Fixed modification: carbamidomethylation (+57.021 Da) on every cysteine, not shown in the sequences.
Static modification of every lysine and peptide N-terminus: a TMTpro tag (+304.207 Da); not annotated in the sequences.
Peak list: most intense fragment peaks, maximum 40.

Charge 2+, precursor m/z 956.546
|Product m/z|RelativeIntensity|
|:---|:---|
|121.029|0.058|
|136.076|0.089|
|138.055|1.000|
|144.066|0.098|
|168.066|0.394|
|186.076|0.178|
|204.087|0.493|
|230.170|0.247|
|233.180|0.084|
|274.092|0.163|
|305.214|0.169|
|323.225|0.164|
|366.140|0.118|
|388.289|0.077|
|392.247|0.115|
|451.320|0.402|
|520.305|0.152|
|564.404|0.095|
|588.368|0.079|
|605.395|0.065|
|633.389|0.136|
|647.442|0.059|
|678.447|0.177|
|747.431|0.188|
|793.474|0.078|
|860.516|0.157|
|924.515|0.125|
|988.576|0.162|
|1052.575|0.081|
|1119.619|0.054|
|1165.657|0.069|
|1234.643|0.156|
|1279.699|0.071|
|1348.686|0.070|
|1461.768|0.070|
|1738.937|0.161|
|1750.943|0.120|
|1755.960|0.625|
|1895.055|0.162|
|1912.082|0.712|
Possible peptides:
#1 SQLNLQMDNLK (0.99)
Modifications: only the fixed ones; Formula: C70[13C]14H144N18[15N]4O25S; Calculated mass: 1911.0745 Da; Bonds covered: 10 of 10; Neutral mass: 1911.077 Da
Assignments: y1 = 451.320; y2 = 564.404; y3 = 678.447; y4 = 793.474; y5 = 924.515; y6 = 1052.575; y7 = 1165.657; y8 = 1279.699; b1 = 392.247; b2 = 520.305; b3 = 633.389; b4 = 747.431; b5 = 860.516; b6 = 988.576; b7 = 1119.619; b8 = 1234.643; b9 = 1348.686; b10 = 1461.768; a3 = 605.395; parent = 1912.082; cleaved tag = 305.214

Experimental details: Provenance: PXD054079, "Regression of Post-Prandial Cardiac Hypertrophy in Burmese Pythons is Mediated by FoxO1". The sample under study is from Python bivittatus. Conditions of this sample: material: heart ventricle tissue; mixed: pooled feeding timepoints (TMT multiplex). Enzymatic digestion was performed using trypsin. Instrument = Q Exactive HF-X. The software merged each recognised isotope cluster into one peak at charge 1.